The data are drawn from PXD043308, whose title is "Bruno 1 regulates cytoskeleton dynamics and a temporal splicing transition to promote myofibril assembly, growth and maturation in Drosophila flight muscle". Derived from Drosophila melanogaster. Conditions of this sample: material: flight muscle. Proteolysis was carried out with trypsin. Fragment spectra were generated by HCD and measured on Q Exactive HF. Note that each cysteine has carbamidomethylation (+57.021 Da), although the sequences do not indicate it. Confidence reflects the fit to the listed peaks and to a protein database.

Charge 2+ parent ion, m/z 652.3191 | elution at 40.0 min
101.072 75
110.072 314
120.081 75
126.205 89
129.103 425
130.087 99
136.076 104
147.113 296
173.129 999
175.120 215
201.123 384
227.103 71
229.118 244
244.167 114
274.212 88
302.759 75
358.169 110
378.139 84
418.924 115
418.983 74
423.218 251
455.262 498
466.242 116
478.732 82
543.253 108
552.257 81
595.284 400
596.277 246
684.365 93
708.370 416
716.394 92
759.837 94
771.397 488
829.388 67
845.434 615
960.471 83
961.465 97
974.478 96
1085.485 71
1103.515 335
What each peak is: 175.12 [y1 +R], 466.24 [y3 +QY], 595.28 [y4 +E], 708.37 [y5 +I], 845.43 [y6 +H], 423.22 [y6^2+], 974.48 [y7 +E], 1103.52 [y8 +E], 552.26 [y8^2+], 201.12 [b2 +TV], 596.28 [b5 +EEH], 478.73 [y7-18^2+], 543.25 [y8-18^2+], 173.13 [a2], 229.12 [int. VE], 101.07 [imm(Q)], 110.07 [imm(H)], 136.08 [imm(Y)]
Sequence: TVEEHIEQYR
Chance of being right: 0.99
Modified residues: none | Chemical formula: C56H86N16O20 | Theoretical neutral mass: 1302.6204 Da | Precursor mass error: +2.5 ppm | Share of listed intensity explained: 61% | Cleavages seen: 7 of 9 | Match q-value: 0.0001 | From protein: LD05272p (Dmel\CG32536, Q9VWJ3)